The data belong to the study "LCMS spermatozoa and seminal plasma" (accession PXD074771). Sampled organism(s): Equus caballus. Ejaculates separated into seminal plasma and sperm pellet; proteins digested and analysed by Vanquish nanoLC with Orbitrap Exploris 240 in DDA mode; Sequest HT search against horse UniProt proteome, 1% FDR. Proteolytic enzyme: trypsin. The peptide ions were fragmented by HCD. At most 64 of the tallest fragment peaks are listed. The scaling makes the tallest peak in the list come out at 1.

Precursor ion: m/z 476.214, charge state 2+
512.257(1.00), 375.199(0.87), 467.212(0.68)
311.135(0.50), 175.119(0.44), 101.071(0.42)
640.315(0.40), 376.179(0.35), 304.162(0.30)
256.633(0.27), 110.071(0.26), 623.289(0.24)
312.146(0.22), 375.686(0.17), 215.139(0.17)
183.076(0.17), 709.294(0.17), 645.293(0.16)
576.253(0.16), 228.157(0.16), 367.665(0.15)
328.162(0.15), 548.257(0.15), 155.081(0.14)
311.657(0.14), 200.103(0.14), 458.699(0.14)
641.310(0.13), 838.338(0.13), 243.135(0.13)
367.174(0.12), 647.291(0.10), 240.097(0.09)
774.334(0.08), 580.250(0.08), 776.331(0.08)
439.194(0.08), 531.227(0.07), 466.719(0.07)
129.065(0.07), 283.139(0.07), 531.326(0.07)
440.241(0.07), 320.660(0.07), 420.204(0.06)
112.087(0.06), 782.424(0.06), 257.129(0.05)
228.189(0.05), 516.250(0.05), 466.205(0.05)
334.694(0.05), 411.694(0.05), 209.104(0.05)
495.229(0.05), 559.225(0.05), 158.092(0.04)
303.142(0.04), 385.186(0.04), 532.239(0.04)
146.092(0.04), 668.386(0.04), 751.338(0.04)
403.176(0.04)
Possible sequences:
1) IEENGSM[Oxidation]R	0.99
Chemical formula: C36H62N12O16S; Calculated mass: 950.4127 Da; Matched intensity: 21%; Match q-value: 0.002; Precursor neutral mass: 950.413 Da; Residues the ladder does not order: G5-M7
Fragment ions: 112.087 -> immonium R-NH3, 158.092 -> y1-NH3, 175.119 -> y1, 215.139 -> a2, 243.135 -> b2, 466.205 -> y4, 467.212 -> precursor-H2O++, 516.250 -> y5-CH4SO, 580.250 -> y5, 645.293 -> y6-CH4SO, 709.294 -> y6, 774.334 -> y7-CH4SO, 838.338 -> y7